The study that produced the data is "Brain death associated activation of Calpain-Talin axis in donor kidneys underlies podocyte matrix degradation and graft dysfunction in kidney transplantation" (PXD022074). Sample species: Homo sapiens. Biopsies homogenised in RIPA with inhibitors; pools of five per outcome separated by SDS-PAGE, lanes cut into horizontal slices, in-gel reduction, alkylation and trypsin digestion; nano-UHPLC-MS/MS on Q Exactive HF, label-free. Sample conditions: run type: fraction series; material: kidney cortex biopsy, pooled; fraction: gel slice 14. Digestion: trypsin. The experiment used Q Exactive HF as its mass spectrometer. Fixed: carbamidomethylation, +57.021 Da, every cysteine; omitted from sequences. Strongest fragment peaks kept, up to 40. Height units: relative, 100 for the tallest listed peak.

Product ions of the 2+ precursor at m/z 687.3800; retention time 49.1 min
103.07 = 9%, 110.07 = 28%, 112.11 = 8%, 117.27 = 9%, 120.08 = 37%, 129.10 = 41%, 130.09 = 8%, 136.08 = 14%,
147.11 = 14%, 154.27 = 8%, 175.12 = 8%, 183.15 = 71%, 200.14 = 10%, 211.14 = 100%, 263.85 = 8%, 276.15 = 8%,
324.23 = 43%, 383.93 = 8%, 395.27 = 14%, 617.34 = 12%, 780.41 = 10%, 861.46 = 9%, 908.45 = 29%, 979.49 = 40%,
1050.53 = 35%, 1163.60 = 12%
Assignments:
* 175.12 = y1 +R
* 617.34 = y6
* 780.41 = y7 +Y
* 908.45 = y8 +Q
* 979.49 = y9 +A
* 1050.53 = y10 +A
* 1163.60 = y11 +I
* 211.14 = b2 +[+26.0157]-AL
* 324.23 = b3 +I
* 395.27 = b4 +A
* 183.15 = a2
* 136.08 = imm(Y)
Peptide call: [+26.0157]-ALIAAQYSGAQVR
Confidence in the match: highly likely
Close rivals: none
Modified residues: an acetaldehyde adduct on the N-terminus
Mass error: -0.6 ppm
Explained intensity: 65%
Bonds covered: 7 of 12
From protein: Elongation factor 1-gamma (EEF1G, P26641)
Location: 18-30
Organism: Homo sapiens
Precursor neutral mass: 1372.745 Da
Residues whose order the peaks leave open: A1-L2, S8-V12